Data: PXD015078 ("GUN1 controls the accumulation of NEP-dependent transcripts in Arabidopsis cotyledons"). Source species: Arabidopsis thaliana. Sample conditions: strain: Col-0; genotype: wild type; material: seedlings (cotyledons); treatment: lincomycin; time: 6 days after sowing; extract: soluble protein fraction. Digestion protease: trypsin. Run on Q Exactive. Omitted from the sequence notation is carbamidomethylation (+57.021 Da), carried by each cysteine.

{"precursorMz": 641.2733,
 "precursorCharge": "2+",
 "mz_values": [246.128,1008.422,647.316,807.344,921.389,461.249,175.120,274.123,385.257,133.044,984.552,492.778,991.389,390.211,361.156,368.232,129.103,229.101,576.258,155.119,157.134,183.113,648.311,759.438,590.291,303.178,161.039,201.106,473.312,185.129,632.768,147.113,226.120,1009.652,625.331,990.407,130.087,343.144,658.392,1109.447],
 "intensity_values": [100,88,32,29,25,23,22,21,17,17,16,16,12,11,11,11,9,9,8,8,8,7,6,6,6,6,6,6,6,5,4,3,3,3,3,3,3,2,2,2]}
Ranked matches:
* CLSNCGEASQR [high]
PTMs: only the fixed ones
Formula: C47H80N18O20S2
Explained intensity: 71%
Backbone bonds with an ion: 9 of 10
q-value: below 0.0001
Measured neutral mass: 1280.532 Da
Fragment ions: 133.044 a1, 175.120 y1, 246.128 a2, 274.123 b2, 303.178 y2, 343.144 b3-H2O, 361.156 b3, 390.211 y3, 461.249 y4, 590.291 y5, 647.316 y6, 807.344 y7, 921.389 y8, 990.407 y9-H2O, 991.389 y9-NH3, 1008.422 y9